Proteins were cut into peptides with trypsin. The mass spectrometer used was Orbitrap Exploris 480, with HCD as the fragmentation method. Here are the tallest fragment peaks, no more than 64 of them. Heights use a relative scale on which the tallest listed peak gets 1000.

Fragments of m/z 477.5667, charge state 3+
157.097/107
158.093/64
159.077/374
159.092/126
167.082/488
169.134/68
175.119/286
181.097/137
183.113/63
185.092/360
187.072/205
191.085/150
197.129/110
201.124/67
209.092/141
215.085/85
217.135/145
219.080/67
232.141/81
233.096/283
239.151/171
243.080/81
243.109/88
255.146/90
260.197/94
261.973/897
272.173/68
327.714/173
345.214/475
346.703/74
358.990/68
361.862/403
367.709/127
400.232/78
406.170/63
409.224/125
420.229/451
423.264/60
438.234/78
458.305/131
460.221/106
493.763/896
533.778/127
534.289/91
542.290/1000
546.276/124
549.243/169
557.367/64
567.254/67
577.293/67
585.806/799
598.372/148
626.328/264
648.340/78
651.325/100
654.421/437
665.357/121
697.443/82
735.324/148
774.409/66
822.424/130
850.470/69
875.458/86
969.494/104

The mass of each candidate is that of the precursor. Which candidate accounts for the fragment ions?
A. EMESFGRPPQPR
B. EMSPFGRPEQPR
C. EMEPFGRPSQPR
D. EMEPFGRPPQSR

B, peptide EMSPFGRPEQPR. How many b and y ions does each candidate match? 5 for A, 9 for B, 5 for C and 3 for D.

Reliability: very high, 99%
Labelled peaks: {"y1": 175.12, "y2": 272.17, "y3": 400.23, "y5": 626.33, "y7 2+": 420.23, "y8 2+": 493.76, "y9 2+": 542.29, "y9 3+": 361.86, "y10 2+": 585.81, "y11 2+": 651.33, "y1-NH3": 158.09, "y2-NH3": 255.15, "y7-NH3": 822.42, "y8-NH3": 969.49, "y9-NH3 2+": 533.78, "y10-NH3 2+": 577.29, "b2-H2O": 243.08, "a2": 233.10}